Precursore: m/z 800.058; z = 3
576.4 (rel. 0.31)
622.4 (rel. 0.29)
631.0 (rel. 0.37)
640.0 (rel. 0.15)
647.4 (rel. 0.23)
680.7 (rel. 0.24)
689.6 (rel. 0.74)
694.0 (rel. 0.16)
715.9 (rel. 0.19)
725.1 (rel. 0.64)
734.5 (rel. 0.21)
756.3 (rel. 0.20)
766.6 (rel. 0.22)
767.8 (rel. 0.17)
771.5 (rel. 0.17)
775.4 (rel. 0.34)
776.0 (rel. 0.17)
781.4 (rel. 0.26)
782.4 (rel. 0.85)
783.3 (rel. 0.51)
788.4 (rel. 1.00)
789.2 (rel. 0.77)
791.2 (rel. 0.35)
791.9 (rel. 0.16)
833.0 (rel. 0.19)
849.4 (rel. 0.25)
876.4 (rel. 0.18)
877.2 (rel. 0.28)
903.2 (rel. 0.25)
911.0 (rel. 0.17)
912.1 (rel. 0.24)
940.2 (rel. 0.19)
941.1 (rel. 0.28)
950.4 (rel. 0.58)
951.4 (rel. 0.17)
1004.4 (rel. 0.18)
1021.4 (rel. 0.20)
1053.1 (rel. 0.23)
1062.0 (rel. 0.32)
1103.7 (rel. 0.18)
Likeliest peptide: QTQIENHNVTIVATDSAGNETR
Confidence in the match: fairly high
Elemental formula: C97H160N32O39
Bonds covered: 8 of 21
Neutral mass: 2397.152 Da
Peak labels: y5 576.4 | b11-H2O++ 631.0 | b11++ 640.0 | y6 647.4 | b12++ 689.6 | b13++ 725.1 | y7 734.5 | b14++ 775.4 | b15++ 833.0 | y8 849.4 | b16++ 876.4 | b17++ 912.1 | y9 950.4 | y9 isotope 951.4 | y10-NH3 1004.4 | y10 1021.4 | b20-H2O++ 1053.1 | b20++ 1062.0

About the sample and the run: Species in the dataset: Bathymodiolus thermophilus and Bathymodiolus azoricus. Sample conditions: material: gill tissue. Enzyme used for proteolysis: trypsin. The fragment scans are low resolution (about ±0.5 m/z).